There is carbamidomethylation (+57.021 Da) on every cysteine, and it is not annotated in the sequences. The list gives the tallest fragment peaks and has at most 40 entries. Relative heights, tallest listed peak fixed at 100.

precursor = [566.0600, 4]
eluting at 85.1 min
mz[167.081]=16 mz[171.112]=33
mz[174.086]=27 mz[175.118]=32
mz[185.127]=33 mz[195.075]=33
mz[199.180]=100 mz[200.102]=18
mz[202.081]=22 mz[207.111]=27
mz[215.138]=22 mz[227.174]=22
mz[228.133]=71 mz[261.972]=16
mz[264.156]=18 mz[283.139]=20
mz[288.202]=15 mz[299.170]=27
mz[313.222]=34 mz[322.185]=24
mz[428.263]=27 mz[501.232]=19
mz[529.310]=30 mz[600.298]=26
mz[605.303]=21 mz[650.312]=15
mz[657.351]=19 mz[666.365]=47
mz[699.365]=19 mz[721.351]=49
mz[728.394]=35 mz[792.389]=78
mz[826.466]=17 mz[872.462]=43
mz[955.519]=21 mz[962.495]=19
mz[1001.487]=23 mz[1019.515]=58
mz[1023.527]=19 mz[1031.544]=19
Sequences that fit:
1) IIAGDKEVVIAQ[Deamidated]NDKHTGPVR (0.70)
2) IIAGDKEVVIAQN[Deamidated]DKHTGPVR (0.10)
3) IIAGDKEVVIAQNDKHTGPVR at M+1 (0.10)
From protein: Protein transport protein Sec31A (SEC31A, O94979) | Position in protein: 106-126
Matched peaks (top candidate):
mz[167.081]=16 [?] mz[171.112]=33 [?]
mz[174.086]=27 [?] mz[175.118]=32 [y1]
mz[185.127]=33 [?] mz[195.075]=33 [?]
mz[199.180]=100 [a2] mz[200.102]=18 [?]
mz[202.081]=22 [?] mz[207.111]=27 [?]
mz[215.138]=22 [?] mz[227.174]=22 [b2]
mz[228.133]=71 [?] mz[261.972]=16 [?]
mz[264.156]=18 [?] mz[283.139]=20 [?]
mz[288.202]=15 [?] mz[299.170]=27 [?]
mz[313.222]=34 [?] mz[322.185]=24 [?]
mz[428.263]=27 [y4] mz[501.232]=19 [?]
mz[529.310]=30 [y5] mz[600.298]=26 [?]
mz[605.303]=21 [?] mz[650.312]=15 [?]
mz[657.351]=19 [?] mz[666.365]=47 [y6]
mz[699.365]=19 [?] mz[721.351]=49 [?]
mz[728.394]=35 [?] mz[792.389]=78 [?]
mz[826.466]=17 [b8] mz[872.462]=43 [?]
mz[955.519]=21 [?] mz[962.495]=19 [?]
mz[1001.487]=23 [?] mz[1019.515]=58 [?]
mz[1023.527]=19 [y9] mz[1031.544]=19 [?]

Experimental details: Species: Homo sapiens. Experimental condition: material: eutopic endometrial stromal cells; clinical group: control (no endometriosis); method: SILAC spike-in standard, Q Exactive LC-MS/MS. Proteolytic enzyme: trypsin. The fragmentation method was HCD.